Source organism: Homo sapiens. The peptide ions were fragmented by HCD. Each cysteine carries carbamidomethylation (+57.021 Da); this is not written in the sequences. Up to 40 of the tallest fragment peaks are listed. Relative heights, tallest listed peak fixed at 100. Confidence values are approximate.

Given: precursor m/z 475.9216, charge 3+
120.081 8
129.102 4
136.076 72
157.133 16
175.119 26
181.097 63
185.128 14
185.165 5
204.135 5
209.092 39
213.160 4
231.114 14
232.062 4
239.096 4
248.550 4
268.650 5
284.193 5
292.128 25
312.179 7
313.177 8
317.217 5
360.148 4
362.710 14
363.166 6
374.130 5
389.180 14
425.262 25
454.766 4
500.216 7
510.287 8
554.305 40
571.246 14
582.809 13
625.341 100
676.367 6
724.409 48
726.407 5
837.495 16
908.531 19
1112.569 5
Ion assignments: y1 175.119, y2 312.179, y3 425.262, y4 554.305, y5 625.341, y5^2+ 313.177, y6 724.409, y6^2+ 362.710, y7 837.495, y8 908.531, y8^2+ 454.766, y4-18^2+ 268.650, y9-17^2+ 510.287, b2-18 209.092, b4-18 500.216, b5-18 571.246, internal-AL-28 157.133, internal-AL 185.128, internal-LV-28 185.165, internal-LV 213.160, internal-YQ 292.128, internal-YQA 363.166, internal-PYQ 389.180, imm(Y) 136.076
Proposed peptide: EPYQALVAELHR
Conf.: 0.99
Could also be: nothing close
Modifications: none
Elemental formula: C64H100N18O19
Precursor error: +1.2 ppm
Species: Homo sapiens
Observed mass: 1424.743 Da